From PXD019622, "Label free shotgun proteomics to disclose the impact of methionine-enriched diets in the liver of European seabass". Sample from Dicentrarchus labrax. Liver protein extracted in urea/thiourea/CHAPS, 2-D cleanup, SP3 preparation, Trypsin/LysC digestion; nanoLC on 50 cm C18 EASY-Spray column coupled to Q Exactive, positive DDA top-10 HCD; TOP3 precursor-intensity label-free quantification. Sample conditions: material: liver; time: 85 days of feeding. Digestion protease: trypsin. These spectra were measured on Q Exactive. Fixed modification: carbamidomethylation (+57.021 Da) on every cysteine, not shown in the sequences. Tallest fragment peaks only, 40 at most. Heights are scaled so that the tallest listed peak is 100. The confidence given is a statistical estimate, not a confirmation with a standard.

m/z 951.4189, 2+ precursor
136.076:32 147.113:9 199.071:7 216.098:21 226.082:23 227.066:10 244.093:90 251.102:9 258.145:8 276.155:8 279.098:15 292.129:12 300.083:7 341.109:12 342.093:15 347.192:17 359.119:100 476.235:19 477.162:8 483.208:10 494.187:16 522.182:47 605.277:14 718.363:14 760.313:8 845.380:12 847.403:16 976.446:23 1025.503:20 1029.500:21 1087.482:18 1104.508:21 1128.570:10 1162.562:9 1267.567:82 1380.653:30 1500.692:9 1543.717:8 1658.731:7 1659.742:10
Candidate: NEDYIYQEELEEAEK
Reliability: 99%
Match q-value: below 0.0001
Stretches of unproven order: N1-E2
Peak identities: [(147.11, "y1"), (276.16, "y2"), (347.19, "y3"), (476.24, "y4"), (605.28, "y5"), (718.36, "y6"), (847.40, "y7"), (976.45, "y8"), (1104.51, "y9"), (1267.57, "y10"), (1380.65, "y11"), (1543.72, "y12"), (1658.73, "y13"), (244.09, "b2"), (359.12, "b3"), (522.18, "b4"), (258.15, "y2-H2O"), (1087.48, "y9-NH3"), (226.08, "b2-H2O"), (227.07, "b2-NH3"), (341.11, "b3-H2O"), (342.09, "b3-NH3"), (216.10, "a2"), (494.19, "a4"), (251.10, "internal-DY-CO"), (279.10, "internal-DY"), (292.13, "internal-YQ"), (136.08, "Y immonium"), (1659.74, "y13+i")]